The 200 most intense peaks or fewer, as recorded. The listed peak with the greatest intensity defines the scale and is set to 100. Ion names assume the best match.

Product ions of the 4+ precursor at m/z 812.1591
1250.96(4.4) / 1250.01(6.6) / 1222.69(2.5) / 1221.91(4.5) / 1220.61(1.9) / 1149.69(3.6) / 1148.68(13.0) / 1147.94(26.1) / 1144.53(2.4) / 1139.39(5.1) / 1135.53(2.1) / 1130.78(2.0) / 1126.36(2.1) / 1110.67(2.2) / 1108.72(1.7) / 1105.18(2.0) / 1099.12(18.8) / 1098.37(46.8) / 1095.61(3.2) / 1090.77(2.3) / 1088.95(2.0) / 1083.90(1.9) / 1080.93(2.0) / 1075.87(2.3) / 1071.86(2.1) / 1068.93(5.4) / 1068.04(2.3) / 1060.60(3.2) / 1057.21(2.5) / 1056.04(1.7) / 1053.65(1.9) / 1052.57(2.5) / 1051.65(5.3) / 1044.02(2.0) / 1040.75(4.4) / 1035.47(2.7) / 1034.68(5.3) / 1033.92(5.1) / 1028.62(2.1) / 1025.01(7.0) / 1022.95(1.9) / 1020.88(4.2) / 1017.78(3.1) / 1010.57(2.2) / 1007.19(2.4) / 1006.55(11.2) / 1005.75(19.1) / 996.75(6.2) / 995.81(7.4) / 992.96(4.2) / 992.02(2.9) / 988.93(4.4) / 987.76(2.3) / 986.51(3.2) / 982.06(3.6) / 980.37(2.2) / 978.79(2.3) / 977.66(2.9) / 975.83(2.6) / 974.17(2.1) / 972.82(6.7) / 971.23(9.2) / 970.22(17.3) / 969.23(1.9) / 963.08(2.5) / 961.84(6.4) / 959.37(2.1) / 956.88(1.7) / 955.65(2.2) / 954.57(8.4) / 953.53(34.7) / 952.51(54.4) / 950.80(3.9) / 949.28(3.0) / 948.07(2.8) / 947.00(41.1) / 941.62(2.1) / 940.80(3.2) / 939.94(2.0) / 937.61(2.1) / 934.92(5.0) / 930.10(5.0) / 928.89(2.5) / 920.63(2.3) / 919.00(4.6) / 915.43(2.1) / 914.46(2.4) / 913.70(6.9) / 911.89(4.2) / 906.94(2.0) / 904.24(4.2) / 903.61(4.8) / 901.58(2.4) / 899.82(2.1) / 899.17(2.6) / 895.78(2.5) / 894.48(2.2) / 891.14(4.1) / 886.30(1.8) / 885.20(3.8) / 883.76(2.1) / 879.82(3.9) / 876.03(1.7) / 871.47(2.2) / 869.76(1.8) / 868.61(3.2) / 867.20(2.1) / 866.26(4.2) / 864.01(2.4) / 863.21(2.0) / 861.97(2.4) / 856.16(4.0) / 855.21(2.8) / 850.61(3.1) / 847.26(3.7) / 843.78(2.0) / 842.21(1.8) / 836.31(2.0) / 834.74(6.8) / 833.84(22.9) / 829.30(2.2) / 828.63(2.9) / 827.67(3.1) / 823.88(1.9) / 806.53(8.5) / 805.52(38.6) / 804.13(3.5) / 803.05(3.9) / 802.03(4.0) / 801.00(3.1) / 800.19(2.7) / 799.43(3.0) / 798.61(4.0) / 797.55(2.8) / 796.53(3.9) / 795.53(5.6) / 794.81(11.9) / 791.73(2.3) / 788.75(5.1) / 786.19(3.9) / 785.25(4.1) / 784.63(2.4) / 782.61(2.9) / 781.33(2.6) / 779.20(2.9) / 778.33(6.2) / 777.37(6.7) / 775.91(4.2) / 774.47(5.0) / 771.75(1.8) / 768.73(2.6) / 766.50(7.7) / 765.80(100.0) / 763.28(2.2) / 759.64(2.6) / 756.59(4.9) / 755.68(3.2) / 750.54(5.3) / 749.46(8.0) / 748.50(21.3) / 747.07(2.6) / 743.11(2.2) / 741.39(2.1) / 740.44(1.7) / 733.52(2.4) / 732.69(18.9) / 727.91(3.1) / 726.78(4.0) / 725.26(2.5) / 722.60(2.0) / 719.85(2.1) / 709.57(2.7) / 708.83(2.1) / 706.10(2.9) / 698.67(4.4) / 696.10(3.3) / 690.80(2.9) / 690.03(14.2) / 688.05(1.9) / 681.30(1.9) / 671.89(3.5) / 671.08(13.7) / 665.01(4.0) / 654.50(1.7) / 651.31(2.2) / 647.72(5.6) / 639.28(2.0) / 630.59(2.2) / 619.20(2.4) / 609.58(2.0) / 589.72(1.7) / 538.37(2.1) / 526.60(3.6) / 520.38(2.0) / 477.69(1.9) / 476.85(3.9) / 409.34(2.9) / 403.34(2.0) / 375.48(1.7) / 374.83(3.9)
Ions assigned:
b22+++ 765.80
y8 952.51
b21++ 1098.37
y7 805.52
y8 M+1 953.53
b22++ 1147.94
b24+++ or y22-H2O+++ 833.84
y6 748.50
b19++ 1005.75
b21+++ 732.69
b18++ 970.22
b20+++ 690.03
b19+++ 671.08
y7 M+1 806.53
y6 M+1 749.46
y9 1051.65
y3 409.34
y9 M+1 1052.57
y4 538.37
Sequences that fit:
1. GLASTLGEKEDHIMVEDLAGQVFGPLEFSR (confidence 98%)
Mods: none | Formula: C143H225N37O47S | Theoretical neutral mass: 3244.6074 Da | Mass error: -0.0 ppm | Bond coverage: 9 of 29 | Order not shown by the fragments: G1-L18, P25-L26, F28-R30

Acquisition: The sample was obtained from Magallana gigas. Recorded for this sample: material: gill mitochondria; extract: phosphoprotein-enriched mitochondrial proteins. Digestion was done with trypsin. Low-resolution MS/MS; allow 0.5 m/z on fragment masses.